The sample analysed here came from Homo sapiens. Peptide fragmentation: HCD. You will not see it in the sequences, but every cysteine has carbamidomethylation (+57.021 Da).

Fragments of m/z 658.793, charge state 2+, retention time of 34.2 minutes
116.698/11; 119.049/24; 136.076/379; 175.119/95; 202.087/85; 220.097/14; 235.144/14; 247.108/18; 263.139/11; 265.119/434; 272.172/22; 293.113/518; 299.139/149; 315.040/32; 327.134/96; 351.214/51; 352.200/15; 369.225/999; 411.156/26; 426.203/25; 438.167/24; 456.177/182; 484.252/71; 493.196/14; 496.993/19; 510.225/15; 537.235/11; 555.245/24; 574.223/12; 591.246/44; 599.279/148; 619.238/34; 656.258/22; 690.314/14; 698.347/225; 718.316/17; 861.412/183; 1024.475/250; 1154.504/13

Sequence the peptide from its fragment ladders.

With a charge of 2+, the precursor at m/z 658.793 amounts to 1315.571 Da as a neutral molecule.

y-ion ladder, read starting at the C-terminus, from H2O plus a proton (19.018):
y1 175.119: +156.101 = R
y2 272.172: +97.053 = P
y3 369.225: +97.053 = P
y4 484.252: +115.027 = D
y5 599.279: +115.027 = D
y6 698.347: +99.068 = V
y7 861.412: +163.065 = Y
y8 1024.475: +163.063 = Y
Subtract the last y ion from the whole peptide (MH+): 292.10 = maybe E + Y; order not shown

b fragments, read from the N-terminus, starting with one proton (1.007):
b2 293.113: +292.106 = maybe E + Y; order not shown
b3 456.177: +163.064 = Y
b4 619.238: +163.061 = Y
b5 718.316: +99.078 = V

The steps fix <292.106>YYVDDPPR, where a mass stands for residues that they leave open.

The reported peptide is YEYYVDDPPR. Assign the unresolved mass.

292.106 Da is YE, whose residues add up to 292.106.
Total: 1315.572 Da calculated, 1315.571 Da from the precursor.

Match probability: 99%
Explained peaks: imm Y 136.08, y1 175.12, internal-YV-CO 235.14, internal-YV 263.14, a2 265.12, y2 272.17, b2 293.11, internal-YY-CO 299.14, internal-YY 327.13, y3-H2O 351.21, y3-NH3 352.20, y3 369.23, internal-YYV 426.20, b3-H2O 438.17, b3 456.18, y4 484.25, internal-YVDD 493.20, internal-EYYV 555.25, a4 591.25, y5 599.28, b4 619.24, a5 690.31, y6 698.35, b5 718.32, y7 861.41, y8 1024.48